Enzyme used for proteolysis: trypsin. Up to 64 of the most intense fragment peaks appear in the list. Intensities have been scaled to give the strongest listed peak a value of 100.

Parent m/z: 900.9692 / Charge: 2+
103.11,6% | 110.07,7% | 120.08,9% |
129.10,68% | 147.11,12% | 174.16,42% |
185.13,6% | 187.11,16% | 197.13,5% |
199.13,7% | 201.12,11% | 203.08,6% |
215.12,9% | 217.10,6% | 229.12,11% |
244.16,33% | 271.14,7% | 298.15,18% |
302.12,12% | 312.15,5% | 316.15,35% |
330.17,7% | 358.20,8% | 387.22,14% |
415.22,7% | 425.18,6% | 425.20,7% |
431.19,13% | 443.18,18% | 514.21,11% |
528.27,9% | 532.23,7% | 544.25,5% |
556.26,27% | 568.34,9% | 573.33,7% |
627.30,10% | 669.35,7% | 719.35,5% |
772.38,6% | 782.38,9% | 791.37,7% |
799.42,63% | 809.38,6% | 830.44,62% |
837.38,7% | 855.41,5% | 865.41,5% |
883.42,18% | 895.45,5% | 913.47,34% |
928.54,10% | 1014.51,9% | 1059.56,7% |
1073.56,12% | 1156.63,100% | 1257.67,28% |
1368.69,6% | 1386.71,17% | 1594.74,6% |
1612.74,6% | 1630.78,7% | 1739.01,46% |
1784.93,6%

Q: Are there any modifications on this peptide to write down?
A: No.

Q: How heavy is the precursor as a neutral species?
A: 1799.924 Da [(m/z − 1.00728) × 2].

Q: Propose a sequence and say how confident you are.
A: ISDVETPFLPESEIPK (99%)

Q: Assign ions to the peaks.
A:
- y10, 1156.63
- y1-H2O, 129.10
- y7, 799.42
- b3, 316.15
- y2, 244.16
- y11, 1257.67
- int(PESEI), 556.26
- int(PESE), 443.18
- b3-H2O, 298.15
- y12, 1386.71
- a4, 387.22
- b6-H2O, 627.30
- y7-NH3, 782.38
- immonium F, 120.08
- int(VET), 330.17
- y9, 1059.56
- y5, 573.33
- b4, 415.22
- y12-H2O, 1368.69
- int(VET-H2O), 312.15
- b5, 544.25

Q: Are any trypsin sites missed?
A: None were missed.